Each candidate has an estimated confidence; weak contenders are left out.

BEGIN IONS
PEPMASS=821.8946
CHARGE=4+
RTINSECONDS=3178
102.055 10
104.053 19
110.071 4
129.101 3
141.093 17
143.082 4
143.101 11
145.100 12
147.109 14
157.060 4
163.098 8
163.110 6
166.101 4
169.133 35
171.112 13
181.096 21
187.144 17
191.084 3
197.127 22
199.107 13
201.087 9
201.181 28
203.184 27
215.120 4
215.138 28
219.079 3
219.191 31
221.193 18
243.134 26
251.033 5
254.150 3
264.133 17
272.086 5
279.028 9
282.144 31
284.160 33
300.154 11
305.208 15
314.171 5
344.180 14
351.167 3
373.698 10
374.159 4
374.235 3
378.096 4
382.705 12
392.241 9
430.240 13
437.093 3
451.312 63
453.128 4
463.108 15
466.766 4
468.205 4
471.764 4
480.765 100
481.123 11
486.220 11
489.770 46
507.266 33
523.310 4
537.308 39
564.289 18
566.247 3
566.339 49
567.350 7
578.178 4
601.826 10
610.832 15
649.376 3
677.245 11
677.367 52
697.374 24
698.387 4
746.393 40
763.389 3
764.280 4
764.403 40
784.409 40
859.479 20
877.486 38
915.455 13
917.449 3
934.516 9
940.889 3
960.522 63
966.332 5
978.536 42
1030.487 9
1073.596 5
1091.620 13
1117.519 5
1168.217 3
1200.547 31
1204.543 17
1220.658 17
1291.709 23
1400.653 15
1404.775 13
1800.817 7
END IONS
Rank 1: [iTRAQ8plex]-SDGLSLTLEALP[Oxidation]TTC[Methylthio]P[Oxidation]VSSDMSMDK[iTRAQ8plex] - 90%
Mods: an iTRAQ 8-plex tag on the N-terminus, oxidation on P12, methylthio (MMTS) blocking on C15, oxidation on P16 and an iTRAQ 8-plex tag on K25
Formula: C122[13C]14H230N32[15N]2O50S4
Theoretical neutral mass: 3283.5793 Da
Mass error: -9.1 ppm
Bonds covered: 19 of 24
Explained peaks:
102.055: immonium E
104.053: immonium M
171.112: internal-GL
187.144: internal-LT-CO
191.084: internal-MS-CO
197.127: internal-LT-H2O
201.087: internal-EA
215.138: internal-LT
219.079: internal-MS
243.134: internal-LE
282.144: internal-P[Oxidation]VS-H2O
300.154: internal-P[Oxidation]VS
305.208: cleaved tag
314.171: internal-LEA
344.180: internal-TLE
392.241: b1
451.312: y1
507.266: b2
564.289: b3
566.339: y2
649.376: a4
677.367: b4
697.374: y3
746.393: b5-H2O
764.403: b5
784.409: y4
859.479: b6-H2O
877.486: b6
915.455: y5
940.889: y14++
960.522: b7-H2O
978.536: b7
1030.487: y6
1073.596: b8-H2O
1091.620: b8
1117.519: y7
1204.543: y8
1220.658: b9
1291.709: b10
1404.775: b11

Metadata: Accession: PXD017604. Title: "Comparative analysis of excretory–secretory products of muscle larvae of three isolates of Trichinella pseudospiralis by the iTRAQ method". Species sampled: Trichinella pseudospiralis. Enzyme used for proteolysis: trypsin. Measured on Q Exactive.